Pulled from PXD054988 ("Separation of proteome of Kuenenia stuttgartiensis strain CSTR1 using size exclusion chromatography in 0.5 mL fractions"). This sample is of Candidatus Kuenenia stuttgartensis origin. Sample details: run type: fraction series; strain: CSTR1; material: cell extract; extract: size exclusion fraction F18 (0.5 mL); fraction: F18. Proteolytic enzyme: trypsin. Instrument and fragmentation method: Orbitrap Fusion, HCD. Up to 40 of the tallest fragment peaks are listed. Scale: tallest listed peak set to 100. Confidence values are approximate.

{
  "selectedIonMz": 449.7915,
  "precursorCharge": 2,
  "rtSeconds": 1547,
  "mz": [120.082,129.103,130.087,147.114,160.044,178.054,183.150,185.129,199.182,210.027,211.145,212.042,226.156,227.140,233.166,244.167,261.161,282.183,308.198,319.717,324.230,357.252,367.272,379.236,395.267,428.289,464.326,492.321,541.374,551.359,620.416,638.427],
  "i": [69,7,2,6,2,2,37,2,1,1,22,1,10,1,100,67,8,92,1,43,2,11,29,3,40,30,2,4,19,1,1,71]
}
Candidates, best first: {"FIPIALPK": "confident"}
Modified residues: none
Molecular formula: C46H75N9O9
Calculated monoisotopic mass: 897.5688 Da
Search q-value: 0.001
Protein match: Ribulose-phosphate 3-epimerase (Rpe, Q1PZ79)
Location: 152-159
Protein's organism: Kuenenia stuttgartiensis
Order taken from the database: F1-I2
Annotation: 233.166 a2, 282.183 internal PIA, 638.427 y6, 120.082 Imm-F, 244.167 y2, 319.717 y6++, 395.267 internal IPIA, 183.150 internal IP-CO, 428.289 y4, 211.145 internal IP, 541.374 y5, 357.252 y3, 226.156 y2-H2O, 261.161 b2, 129.103 y1-H2O, 147.114 y1, 492.321 internal PIALP, 130.087 y1-NH3, 324.230 internal IPI, 185.129 internal IA, 227.140 y2-NH3